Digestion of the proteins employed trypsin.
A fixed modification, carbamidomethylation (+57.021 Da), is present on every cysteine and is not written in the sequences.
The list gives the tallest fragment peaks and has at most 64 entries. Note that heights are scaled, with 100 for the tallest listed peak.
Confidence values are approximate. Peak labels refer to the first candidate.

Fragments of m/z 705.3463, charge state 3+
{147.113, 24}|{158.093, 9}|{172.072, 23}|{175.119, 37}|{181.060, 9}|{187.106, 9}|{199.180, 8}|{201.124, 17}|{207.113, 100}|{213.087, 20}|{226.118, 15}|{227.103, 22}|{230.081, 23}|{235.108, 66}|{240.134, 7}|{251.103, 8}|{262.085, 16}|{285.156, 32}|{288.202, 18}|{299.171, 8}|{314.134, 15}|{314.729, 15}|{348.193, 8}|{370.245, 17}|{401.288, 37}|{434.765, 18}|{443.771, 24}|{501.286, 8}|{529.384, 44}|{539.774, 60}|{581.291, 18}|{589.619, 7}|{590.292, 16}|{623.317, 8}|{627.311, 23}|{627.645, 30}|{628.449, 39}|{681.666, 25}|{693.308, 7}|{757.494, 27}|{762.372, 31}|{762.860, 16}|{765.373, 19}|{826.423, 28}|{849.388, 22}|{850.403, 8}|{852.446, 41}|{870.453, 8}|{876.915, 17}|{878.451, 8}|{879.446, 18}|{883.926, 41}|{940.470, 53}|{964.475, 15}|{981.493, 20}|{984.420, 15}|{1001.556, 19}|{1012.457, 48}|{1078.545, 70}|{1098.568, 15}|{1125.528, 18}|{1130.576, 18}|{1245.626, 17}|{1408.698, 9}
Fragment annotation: 158.09: y1-NH3; 175.12: y1; 207.11: a2; 235.11: b2; 288.20: y2; 314.73: y5²⁺; 348.19: b3; 370.25: y6-H2O²⁺; 401.29: y3; 434.77: y7-H2O²⁺; 443.77: y7²⁺; 501.29: y8²⁺; 529.38: y4; 589.62: y14³⁺; 623.32: y10²⁺; 627.31: y15³⁺; 627.65: y15³⁺ isotope; 628.45: y5; 681.67: y16³⁺; 757.49: y6; 762.37: y12²⁺; 826.42: y13²⁺; 883.93: y14²⁺; 940.47: y15²⁺; 984.42: b8; 1001.56: y8; 1245.63: y10; 1408.70: y11
Candidate: AYLDKDYDEDEEVKIIR
Probability: 0.99
PTMs: none | Matched intensity: 52% | Backbone bonds with an ion: 16 of 16 | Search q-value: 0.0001 | Order not shown by the fragments: none